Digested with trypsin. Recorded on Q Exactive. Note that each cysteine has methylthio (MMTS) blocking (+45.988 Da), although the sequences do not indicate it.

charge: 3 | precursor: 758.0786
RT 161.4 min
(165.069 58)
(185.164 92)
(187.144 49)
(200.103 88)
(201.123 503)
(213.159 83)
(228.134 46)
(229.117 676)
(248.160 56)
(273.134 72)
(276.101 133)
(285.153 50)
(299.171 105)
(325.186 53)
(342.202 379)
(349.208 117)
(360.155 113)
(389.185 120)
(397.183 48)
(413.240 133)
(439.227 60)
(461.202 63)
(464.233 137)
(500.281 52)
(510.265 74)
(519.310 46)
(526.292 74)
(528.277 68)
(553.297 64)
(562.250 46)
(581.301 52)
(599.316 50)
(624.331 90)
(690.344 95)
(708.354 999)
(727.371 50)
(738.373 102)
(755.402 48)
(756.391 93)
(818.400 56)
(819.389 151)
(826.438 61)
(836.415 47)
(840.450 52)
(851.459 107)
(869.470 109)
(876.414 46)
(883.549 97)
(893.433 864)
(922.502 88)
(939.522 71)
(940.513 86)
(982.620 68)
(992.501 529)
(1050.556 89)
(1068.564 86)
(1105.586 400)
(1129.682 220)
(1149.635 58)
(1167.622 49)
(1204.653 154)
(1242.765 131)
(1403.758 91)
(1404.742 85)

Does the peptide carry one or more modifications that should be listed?
No modification to report.

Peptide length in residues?
It contains 23 residues.

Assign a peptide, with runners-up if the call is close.
* DLLAGTAGGIAQVLVGQPFDTTK (confidence 0.99)

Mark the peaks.
- y6, 708.354
- y8, 893.433
- b2, 229.117
- y9, 992.501
- a2, 201.123
- y10, 1105.586
- b3, 342.202
- y11, 1204.653
- y7-NH3, 819.389
- y4, 464.233
- b4, 413.240
- y3, 349.208
- internal PFD, 360.155
- b10, 869.470
- y17^2+, 851.459
- internal AQV, 299.171
- b9-H2O, 738.373
- y6-H2O, 690.344
- b9, 756.391
- internal VL-CO, 185.164
- y13, 1403.758
- b7-H2O, 624.331
- b12-H2O, 1050.556
- internal AQ, 200.103
- b11-H2O, 922.502
- b12, 1068.564
- b11, 940.513
- internal VL, 213.159
- y10^2+, 553.297
- internal PFDT, 461.202
- y2, 248.160
- y7-H2O, 818.400
- internal VGQ, 285.153
- b13, 1167.622
- y7, 836.415
- y8-NH3, 876.414
- internal QV, 228.134
- internal PFDTT, 562.250